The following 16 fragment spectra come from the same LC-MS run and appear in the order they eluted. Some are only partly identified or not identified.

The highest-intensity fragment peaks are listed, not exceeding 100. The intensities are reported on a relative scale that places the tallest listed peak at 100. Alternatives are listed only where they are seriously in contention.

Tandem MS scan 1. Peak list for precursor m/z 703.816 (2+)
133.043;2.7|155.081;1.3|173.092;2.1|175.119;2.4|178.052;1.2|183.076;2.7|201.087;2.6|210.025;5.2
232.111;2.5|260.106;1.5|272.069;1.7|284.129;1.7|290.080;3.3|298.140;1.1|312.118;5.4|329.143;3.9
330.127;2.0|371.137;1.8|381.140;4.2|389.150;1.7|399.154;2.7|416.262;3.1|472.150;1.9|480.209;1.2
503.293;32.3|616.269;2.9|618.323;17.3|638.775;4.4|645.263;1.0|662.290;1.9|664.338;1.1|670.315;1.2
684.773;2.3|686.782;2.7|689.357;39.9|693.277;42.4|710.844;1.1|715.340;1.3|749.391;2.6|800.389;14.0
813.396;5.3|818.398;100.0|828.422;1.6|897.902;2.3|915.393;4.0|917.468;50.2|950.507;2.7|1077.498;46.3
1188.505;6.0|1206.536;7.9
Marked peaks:
416.262 → y4
503.293 → y5 +S
618.323 → y6 +D
689.357 → y7 +A
818.398 → y8 +E
917.468 → y9 +V
1077.498 → y10 +C[Carbamidomethyl]
1206.536 → y11 +E
201.087 → b2 +EA
330.127 → b3 +E
800.389 → y8-H2O
183.076 → b2-H2O
312.118 → b3-H2O
472.150 → b4-H2O
173.092 → a2
232.111 → C[Carbamidomethyl]V-CO internal
260.106 → C[Carbamidomethyl]V internal
272.069 → EC[Carbamidomethyl]-H2O internal
290.080 → EC[Carbamidomethyl] internal
371.137 → EC[Carbamidomethyl]V-H2O internal
389.150 → EC[Carbamidomethyl]V internal
133.043 → Imm-C(cam)
Assignment: EAEC[Carbamidomethyl]VEADSGRLA
How sure: secure, 99%
Competing matches: -

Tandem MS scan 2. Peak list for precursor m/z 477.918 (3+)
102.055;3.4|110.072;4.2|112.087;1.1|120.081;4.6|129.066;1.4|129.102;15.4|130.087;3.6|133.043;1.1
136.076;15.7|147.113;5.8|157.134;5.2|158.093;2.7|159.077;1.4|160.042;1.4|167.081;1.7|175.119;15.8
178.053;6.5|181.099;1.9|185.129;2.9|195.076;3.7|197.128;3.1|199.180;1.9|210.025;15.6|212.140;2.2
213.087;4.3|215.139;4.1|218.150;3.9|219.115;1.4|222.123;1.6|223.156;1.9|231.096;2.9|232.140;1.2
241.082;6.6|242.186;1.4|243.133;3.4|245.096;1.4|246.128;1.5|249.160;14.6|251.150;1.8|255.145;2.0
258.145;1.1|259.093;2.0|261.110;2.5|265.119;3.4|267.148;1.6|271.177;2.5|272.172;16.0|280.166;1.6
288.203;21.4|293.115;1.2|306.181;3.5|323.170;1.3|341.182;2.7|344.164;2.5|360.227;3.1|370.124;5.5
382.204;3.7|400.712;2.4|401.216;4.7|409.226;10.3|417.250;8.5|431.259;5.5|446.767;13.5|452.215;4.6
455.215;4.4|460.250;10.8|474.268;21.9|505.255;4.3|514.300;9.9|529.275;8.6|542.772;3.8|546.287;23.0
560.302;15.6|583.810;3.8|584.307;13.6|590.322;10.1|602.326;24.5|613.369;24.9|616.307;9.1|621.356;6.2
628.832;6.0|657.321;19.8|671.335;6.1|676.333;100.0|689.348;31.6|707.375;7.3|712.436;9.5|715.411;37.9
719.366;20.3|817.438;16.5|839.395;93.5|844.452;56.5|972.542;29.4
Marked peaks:
147.113 → y1 +K
218.150 → y2 +A
360.227 → y4 +AA
431.259 → y5 +A
560.302 → y6 +E
689.348 → y7 +E
817.438 → y8 +K
409.226 → y8++
259.093 → b2 +EE
129.102 → y1-H2O
130.087 → y1-NH3
271.177 → y3-H2O
671.335 → y7-H2O
400.712 → y8-NH3++
241.082 → b2-H2O
370.124 → b3-H2O
102.055 → a1
231.096 → a2
401.216 → y8-NH3++ iso1
Assignment: EEEIIKEEAAAAK with an M+1 precursor
How sure: probable, 90%
Competing matches: -
Species: Chlamydomonas reinhardtii

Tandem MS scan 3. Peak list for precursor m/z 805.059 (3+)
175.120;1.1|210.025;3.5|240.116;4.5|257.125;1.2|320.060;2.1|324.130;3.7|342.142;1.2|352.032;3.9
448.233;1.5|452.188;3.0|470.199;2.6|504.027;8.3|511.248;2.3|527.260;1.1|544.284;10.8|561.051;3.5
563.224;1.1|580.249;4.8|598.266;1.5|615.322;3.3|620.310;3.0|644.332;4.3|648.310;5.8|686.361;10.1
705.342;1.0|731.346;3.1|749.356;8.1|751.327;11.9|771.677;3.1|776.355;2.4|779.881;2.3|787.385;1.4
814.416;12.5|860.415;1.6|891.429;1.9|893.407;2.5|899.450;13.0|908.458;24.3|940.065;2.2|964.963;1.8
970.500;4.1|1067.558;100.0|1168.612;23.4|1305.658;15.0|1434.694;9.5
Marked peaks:
175.120 → y1 +R
544.284 → y5
615.322 → y6 +A
686.361 → y7 +A
814.416 → y8 +Q
970.500 → y10 +GV
1067.558 → y11 +P
1168.612 → y12 +T
1305.658 → y13 +H
1434.694 → y14 +E
908.458 → y19++
342.142 → b3 +[Formyl]-QGQ
470.199 → b4 +Q
598.266 → b5 +Q
527.260 → y5-NH3
448.233 → y9-H2O++
644.332 → y13-H2O++
779.881 → y16-H2O++
899.450 → y19-H2O++
324.130 → b3-H2O
452.188 → b4-H2O
580.249 → b5-H2O
891.429 → b18-NH3++
257.125 → QQ internal
511.248 → PAAAAE internal
Assignment: [Formyl]-QGQQQPAAAAEHTPGVQAAPTGNR
How sure: probable, 85%
Competing matches: -
Species: Chlamydomonas reinhardtii

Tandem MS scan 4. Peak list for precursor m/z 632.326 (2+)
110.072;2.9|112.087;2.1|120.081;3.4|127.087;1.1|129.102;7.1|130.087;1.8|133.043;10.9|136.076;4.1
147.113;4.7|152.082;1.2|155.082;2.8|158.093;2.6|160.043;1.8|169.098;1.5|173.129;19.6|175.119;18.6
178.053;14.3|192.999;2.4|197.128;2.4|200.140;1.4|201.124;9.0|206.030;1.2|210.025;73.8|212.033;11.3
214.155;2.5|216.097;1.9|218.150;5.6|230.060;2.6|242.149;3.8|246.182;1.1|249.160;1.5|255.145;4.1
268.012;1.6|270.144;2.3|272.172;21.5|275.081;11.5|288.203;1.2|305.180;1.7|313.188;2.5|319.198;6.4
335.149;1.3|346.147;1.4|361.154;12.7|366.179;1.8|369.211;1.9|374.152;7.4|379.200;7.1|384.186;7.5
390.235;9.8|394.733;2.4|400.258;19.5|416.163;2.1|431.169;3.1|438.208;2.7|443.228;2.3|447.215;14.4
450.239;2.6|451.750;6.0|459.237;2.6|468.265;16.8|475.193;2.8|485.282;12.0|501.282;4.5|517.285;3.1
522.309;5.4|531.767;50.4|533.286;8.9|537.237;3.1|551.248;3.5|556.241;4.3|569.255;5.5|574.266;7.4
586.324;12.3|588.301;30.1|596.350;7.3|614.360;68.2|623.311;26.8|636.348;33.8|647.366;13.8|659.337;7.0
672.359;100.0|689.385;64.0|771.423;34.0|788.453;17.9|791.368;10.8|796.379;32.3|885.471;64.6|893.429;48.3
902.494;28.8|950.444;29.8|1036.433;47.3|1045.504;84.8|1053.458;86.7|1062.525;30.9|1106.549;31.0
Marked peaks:
175.119 → y1 +R
272.172 → y2 +P
689.385 → y6
788.453 → y7 +V
394.733 → y7++
902.494 → y8 +N
451.750 → y8++
1062.525 → y9 +C[Carbamidomethyl]
531.767 → y9++
201.124 → b2 +SL
361.154 → b3 +C[Carbamidomethyl]
475.193 → b4 +N
574.266 → b5 +V
158.093 → y1-NH3
255.145 → y2-NH3
468.265 → y4-NH3
672.359 → y6-NH3
771.423 → y7-NH3
885.471 → y8-NH3
1045.504 → y9-NH3
173.129 → a2
623.311 → precursor-NH3++
275.081 → C[Carbamidomethyl]N internal
374.152 → C[Carbamidomethyl]NV internal
431.169 → C[Carbamidomethyl]NVG internal
112.087 → Imm-R-NH3
120.081 → Imm-F
133.043 → Imm-C(cam)
Assignment: SLC[Carbamidomethyl]NVGFGRPR with an M+1 precursor
How sure: secure, 99%
Competing matches: -

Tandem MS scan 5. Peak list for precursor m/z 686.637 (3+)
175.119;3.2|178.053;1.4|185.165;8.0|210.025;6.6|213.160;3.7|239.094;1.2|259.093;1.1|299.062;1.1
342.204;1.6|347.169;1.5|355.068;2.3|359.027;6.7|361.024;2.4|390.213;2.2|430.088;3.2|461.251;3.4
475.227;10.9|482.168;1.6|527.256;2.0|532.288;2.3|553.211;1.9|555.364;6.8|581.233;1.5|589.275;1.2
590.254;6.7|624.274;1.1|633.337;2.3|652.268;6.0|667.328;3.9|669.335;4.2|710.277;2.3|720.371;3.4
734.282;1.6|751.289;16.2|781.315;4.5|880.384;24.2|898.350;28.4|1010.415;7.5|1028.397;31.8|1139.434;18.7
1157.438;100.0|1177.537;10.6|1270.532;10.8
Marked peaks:
390.213 → y3 +GWK
461.251 → y4 +A
532.288 → y5 +A
633.337 → y6 +T
720.371 → y7 +S
1177.537 → y11
589.275 → y11++
652.268 → b6
880.384 → b8 +VE
624.274 → a6
Assignment: VADNDHVEPAEC[Carbamidomethyl]STAAGWK with an M+1 precursor
How sure: probable, 90%
Competing matches: -
Species: Chlamydomonas reinhardtii

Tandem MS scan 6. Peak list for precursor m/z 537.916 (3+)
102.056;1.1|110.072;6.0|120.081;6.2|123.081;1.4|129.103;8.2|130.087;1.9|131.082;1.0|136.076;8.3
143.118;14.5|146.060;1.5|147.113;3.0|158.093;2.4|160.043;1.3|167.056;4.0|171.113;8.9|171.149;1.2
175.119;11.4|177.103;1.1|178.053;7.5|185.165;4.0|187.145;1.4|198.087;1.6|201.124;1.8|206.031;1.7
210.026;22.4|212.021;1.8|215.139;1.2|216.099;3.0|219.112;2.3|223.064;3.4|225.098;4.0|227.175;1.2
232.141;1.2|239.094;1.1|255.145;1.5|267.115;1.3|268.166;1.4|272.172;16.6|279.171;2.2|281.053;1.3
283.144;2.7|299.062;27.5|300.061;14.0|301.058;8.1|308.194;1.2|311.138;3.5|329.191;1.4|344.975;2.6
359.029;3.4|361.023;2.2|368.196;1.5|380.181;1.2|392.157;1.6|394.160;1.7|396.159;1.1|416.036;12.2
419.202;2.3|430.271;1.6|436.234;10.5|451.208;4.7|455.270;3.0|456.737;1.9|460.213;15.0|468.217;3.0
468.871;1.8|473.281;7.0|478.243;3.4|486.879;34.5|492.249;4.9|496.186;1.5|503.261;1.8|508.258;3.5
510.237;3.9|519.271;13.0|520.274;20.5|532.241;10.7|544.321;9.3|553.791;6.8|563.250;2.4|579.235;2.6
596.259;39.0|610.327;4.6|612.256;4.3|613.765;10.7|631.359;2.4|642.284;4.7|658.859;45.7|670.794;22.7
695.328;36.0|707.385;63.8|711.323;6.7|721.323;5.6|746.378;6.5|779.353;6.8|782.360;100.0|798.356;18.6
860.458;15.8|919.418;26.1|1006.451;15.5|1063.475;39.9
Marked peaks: none made
Assignment: unknown

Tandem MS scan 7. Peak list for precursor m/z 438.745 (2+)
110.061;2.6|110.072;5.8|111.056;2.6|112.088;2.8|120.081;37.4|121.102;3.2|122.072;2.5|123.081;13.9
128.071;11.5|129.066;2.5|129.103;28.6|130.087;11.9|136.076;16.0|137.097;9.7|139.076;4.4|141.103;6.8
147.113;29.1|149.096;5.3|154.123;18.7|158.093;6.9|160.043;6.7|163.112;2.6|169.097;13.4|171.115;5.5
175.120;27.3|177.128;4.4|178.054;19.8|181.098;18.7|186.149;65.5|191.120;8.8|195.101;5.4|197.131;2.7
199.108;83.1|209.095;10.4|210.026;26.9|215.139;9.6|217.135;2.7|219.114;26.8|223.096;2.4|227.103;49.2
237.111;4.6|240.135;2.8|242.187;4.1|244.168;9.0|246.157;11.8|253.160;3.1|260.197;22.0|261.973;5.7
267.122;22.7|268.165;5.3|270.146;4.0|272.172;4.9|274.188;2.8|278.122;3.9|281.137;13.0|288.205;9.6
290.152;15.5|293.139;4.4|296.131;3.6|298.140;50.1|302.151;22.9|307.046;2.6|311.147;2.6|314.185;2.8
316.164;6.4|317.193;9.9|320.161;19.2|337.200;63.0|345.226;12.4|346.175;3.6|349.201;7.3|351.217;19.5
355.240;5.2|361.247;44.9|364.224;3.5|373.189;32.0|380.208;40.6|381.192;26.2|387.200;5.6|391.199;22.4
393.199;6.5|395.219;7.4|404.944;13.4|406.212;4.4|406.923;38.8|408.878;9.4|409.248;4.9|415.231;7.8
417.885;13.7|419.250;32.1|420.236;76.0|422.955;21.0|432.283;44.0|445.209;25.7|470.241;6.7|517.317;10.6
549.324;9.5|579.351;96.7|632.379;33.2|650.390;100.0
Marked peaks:
147.113 → y1 +K
260.197 → y2 +L
361.247 → y3 +T
432.283 → y4 +A
579.351 → y5 +F
650.390 → y6 +A
227.103 → b2 +[Delta:H(2)C(2)]-EA
298.140 → b3 +A
445.209 → b4 +F
129.103 → y1-H2O
130.087 → y1-NH3
242.187 → y2-H2O
632.379 → y6-H2O
209.095 → b2-H2O
128.071 → a1
199.108 → a2
270.146 → a3
290.152 → AAF internal
302.151 → FAT-H2O internal
320.161 → FAT internal
391.199 → AFAT internal
120.081 → Imm-F
Assignment: [Delta:H(2)C(2)]-EAAFATLK
How sure: probable, 90%
Competing matches: -
Species: Chlamydomonas reinhardtii

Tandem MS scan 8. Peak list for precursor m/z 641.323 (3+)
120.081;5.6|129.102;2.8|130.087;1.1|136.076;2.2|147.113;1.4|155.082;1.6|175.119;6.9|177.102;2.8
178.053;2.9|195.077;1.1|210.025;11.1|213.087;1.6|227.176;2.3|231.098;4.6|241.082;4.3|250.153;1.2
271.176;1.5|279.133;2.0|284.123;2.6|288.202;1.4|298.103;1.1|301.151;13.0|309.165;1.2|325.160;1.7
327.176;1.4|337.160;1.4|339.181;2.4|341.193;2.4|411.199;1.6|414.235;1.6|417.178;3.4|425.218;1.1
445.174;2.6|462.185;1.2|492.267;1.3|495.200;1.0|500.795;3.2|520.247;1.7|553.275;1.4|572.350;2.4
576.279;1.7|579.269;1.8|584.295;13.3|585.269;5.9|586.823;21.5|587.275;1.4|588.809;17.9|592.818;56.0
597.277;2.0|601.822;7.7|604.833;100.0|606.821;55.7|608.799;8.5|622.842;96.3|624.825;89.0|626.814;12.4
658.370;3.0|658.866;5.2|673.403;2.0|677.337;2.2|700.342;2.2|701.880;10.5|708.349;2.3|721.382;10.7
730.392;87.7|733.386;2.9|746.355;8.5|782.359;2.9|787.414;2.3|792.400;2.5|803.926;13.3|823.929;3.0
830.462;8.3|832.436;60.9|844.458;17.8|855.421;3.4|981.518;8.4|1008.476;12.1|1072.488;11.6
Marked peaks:
175.119 → y1 +R
288.202 → y2 +I
572.350 → y5 +ANV
673.403 → y6 +T
844.458 → y8 +GN
601.822 → y10++ +W[Oxidation]R
658.370 → y11++ +L
701.880 → y12++ +S
730.392 → y13++ +G
803.926 → y14++ +F
832.436 → y15++ +G
271.176 → y2-NH3
492.267 → y9-NH3++
592.818 → y10-H2O++
721.382 → y13-H2O++
823.929 → y15-NH3++
241.082 → b2-H2O
298.103 → b3-H2O
445.174 → b4-H2O
231.098 → a2
120.081 → Imm-F
Assignment: EEGFGSLW[Oxidation]RGNTANVIR
How sure: favoured, 75%
Competing matches: -

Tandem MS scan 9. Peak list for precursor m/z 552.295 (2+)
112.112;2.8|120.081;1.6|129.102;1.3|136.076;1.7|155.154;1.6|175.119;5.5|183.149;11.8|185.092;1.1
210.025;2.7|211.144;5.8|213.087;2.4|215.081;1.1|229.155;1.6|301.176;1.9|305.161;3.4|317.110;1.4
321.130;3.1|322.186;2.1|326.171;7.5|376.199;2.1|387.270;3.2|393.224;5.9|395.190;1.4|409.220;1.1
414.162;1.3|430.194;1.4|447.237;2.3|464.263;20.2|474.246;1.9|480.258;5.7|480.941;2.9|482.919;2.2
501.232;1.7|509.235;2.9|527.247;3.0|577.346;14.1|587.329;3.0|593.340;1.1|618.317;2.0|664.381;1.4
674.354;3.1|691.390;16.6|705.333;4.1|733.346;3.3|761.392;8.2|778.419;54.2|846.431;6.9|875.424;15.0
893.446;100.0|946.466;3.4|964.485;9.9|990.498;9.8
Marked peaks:
175.119 → y1 +R
322.186 → y2 +F
393.224 → y3 +A
464.263 → y4 +A
577.346 → y5 +I
691.390 → y6 +N
778.419 → y7 +S
893.446 → y8 +D
964.485 → y9 +A
211.144 → b2 +[Delta:H(2)C(2)]-LA
326.171 → b3 +D
527.247 → b5 +SN
305.161 → y2-NH3
376.199 → y3-NH3
447.237 → y4-NH3
761.392 → y7-NH3
946.466 → y9-H2O
395.190 → b4-H2O
509.235 → b5-H2O
112.112 → a1
183.149 → a2
317.110 → DSN internal
430.194 → DSNI internal
120.081 → Imm-F
Assignment: [Delta:H(2)C(2)]-LADSNIAAFR
How sure: probable, 85%
Competing matches: -
Species: Chlamydomonas reinhardtii

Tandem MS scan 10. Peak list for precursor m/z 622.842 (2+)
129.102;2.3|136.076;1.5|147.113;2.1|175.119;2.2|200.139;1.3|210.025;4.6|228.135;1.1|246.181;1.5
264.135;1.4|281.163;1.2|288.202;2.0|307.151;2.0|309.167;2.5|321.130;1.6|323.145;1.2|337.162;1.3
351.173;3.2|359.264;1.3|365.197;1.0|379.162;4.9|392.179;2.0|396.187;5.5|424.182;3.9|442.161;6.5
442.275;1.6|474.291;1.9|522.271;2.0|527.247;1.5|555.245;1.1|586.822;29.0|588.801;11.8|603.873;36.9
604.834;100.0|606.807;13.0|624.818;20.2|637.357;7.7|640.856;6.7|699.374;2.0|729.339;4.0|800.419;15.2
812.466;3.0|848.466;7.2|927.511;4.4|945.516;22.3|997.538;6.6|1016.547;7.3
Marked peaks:
175.119 → y1 +R
442.275 → y4 +VAP
699.374 → y7 +AAD
812.466 → y8 +L
997.538 → y10 +GQ
Assignment: VFGQLAADVAPR with an M+1 precursor
How sure: favoured, 65%
Competing matches: -

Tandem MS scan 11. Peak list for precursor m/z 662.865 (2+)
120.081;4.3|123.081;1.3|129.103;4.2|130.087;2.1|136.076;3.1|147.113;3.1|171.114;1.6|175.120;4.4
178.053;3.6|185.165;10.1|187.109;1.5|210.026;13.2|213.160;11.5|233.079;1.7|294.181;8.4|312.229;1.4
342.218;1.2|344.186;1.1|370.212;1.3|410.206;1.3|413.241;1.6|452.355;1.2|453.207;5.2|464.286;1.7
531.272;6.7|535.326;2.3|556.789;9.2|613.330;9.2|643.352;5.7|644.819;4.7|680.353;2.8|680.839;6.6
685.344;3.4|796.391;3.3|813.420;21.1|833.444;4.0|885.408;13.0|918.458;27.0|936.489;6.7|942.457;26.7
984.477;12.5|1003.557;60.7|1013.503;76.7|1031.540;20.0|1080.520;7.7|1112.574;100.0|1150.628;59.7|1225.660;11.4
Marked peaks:
147.113 → y1 +K
294.181 → y2 +F
464.286 → y4 +GL
535.326 → y5 +A
942.457 → y9
1013.503 → y10 +A
1112.574 → y11 +V
556.789 → y11++
1225.660 → y12 +L
613.330 → y12++
213.160 → b2 +VL
312.229 → b3 +V
918.458 → b10
1031.540 → b11 +L
129.103 → y1-H2O
130.087 → y1-NH3
185.165 → a2
1003.557 → a11
171.114 → VA internal
120.081 → Imm-F
Assignment: VLVAEQGAAGLFK, carrying a sodium ion in place of a proton (+21.982 Da) at an undetermined site
How sure: probable, 90%
Competing matches: -
Species: Chlamydomonas reinhardtii

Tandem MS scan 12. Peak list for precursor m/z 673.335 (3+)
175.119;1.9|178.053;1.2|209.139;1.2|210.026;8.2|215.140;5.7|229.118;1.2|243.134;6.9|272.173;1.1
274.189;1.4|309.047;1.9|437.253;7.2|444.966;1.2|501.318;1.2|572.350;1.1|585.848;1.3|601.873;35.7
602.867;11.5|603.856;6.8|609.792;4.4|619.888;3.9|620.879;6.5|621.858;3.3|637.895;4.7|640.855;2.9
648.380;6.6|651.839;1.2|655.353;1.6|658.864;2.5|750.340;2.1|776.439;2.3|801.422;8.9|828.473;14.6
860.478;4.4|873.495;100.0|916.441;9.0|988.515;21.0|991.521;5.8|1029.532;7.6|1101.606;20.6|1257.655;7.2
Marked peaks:
175.119 → y1 +R
272.173 → y2 +P
501.318 → y4 +TK
572.350 → y5 +A
801.422 → y8 +GGD
916.441 → y9 +N[Deamidated]
1029.532 → y10 +L
1257.655 → y12 +EV
Assignment: ATC[Carbamidomethyl]DTIVEVLN[Deamidated]GGDATKPR
How sure: probable, 90%
Competing matches: -

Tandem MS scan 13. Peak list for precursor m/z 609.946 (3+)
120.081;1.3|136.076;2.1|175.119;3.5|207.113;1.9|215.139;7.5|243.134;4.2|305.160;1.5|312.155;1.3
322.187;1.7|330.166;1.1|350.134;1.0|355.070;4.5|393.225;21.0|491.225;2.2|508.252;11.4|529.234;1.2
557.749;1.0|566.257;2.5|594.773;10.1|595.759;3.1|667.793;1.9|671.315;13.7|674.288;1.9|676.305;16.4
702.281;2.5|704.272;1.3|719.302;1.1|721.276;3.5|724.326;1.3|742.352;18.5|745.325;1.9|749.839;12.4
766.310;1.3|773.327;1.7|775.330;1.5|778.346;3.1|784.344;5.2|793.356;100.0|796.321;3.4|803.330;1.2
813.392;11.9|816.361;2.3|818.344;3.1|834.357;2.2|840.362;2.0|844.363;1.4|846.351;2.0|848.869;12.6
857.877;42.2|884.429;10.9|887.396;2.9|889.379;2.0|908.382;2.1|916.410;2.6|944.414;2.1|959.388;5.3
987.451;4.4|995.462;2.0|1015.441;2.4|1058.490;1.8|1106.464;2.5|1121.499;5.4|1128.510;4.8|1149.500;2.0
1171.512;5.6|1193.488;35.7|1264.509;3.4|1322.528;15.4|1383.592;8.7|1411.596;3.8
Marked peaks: none made
Assignment: not identified

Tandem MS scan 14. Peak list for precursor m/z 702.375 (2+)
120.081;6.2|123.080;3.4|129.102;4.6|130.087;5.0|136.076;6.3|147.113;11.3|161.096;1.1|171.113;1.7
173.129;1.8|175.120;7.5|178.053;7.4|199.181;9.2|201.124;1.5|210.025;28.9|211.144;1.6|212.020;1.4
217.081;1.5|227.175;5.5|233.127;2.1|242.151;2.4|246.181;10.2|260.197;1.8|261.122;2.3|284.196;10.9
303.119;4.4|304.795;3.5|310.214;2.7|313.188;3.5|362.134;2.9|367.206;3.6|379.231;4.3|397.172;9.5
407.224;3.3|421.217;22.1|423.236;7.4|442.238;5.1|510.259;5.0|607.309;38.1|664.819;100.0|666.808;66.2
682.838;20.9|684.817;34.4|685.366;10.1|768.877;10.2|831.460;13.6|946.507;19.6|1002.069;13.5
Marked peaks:
147.113 → y1 +K
246.181 → y2 +V
397.172 → y3 +C[Trioxidation]
510.259 → y4 +L
607.309 → y5 +P
227.175 → b2 +LL
284.196 → b3 +G
129.102 → y1-H2O
130.087 → y1-NH3
199.181 → a2
Assignment: LLGLAAEEPLC[Trioxidation]VK
How sure: probable, 90%
Competing matches: -
Species: Chlamydomonas reinhardtii

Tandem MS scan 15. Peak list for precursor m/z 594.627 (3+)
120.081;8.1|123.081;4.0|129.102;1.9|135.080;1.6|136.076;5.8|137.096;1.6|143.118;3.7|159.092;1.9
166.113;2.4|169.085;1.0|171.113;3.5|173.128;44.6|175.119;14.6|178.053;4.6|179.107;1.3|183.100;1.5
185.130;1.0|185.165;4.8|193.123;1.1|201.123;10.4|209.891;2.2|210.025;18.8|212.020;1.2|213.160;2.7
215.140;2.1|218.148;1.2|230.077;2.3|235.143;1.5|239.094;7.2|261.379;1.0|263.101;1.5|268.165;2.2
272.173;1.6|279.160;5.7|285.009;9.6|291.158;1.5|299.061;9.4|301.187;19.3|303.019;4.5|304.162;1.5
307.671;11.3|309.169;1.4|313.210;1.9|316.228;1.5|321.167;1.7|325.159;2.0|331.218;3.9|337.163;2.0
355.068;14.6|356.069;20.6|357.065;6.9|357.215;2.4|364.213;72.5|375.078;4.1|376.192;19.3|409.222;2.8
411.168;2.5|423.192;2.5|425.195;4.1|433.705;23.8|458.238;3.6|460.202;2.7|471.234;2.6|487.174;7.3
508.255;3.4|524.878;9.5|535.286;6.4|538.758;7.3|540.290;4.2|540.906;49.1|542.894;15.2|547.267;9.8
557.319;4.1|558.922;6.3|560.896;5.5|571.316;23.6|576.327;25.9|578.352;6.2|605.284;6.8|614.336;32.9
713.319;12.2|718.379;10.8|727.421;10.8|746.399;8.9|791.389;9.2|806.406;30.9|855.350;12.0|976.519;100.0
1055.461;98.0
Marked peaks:
175.119 → y1 +R
331.218 → y2 +R
166.113 → y2++
557.319 → y4 +PE
279.160 → y4++
614.336 → y5 +G
307.671 → y5++
727.421 → y6 +I
364.213 → y6++
535.286 → y9++ +NID
791.389 → y13++
201.123 → b2 +SI
713.319 → b6
1055.461 → b9 +NID
313.210 → y2-H2O
540.290 → y4-NH3
173.128 → a2
268.165 → IGP internal
120.081 → Imm-F
Assignment: SIFDIDNIDIGPERR with a sodium ion in place of a proton (+21.982 Da) (unlocalised)
How sure: probable, 90%
Competing matches: -
Species: Chlamydomonas reinhardtii

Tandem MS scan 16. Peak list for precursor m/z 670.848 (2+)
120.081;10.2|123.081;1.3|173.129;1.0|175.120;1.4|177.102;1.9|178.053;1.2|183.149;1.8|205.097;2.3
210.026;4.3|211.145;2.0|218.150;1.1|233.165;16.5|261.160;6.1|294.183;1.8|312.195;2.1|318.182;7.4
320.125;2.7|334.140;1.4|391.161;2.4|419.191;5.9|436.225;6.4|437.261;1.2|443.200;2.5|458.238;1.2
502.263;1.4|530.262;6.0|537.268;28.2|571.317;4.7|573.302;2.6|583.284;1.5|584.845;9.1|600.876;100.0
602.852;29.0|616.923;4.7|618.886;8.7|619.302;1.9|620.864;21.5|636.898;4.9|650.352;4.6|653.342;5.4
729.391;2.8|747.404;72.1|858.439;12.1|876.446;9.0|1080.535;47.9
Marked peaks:
218.150 → y2 +AK
537.268 → y4 +TW[Dioxidation]
650.352 → y5 +I
747.404 → y6 +P
876.446 → y7 +E
1080.535 → y9 +GF
261.160 → b2 +FL
318.182 → b3 +G
419.191 → y3-NH3
729.391 → y6-H2O
858.439 → y7-H2O
233.165 → a2
177.102 → GF-CO internal
183.149 → PI-CO internal
205.097 → GF internal
211.145 → PI internal
294.183 → PIT-H2O internal
312.195 → PIT internal
320.125 → TW[Dioxidation] internal
334.140 → GFE internal
391.161 → TW[Dioxidation]A internal
530.262 → PITW[Dioxidation] internal
120.081 → Imm-F
Assignment: FLGFEPITW[Dioxidation]AK
How sure: probable, 90%
Competing matches: -
Species: Chlamydomonas reinhardtii

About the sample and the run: The sample is from Chlamydomonas reinhardtii. Lipid droplets isolated by sucrose gradient flotation from French-press lysed N-starved cells, detergent and salt washed, trypsin digested, nanoLC-MS/MS on Q Exactive HF, label-free. Sample conditions: material: isolated lipid droplets; treatment: nitrogen starvation; genotype: abhd1-1 knockout. Enzyme used for proteolysis: trypsin. The spectra were recorded on Q Exactive HF.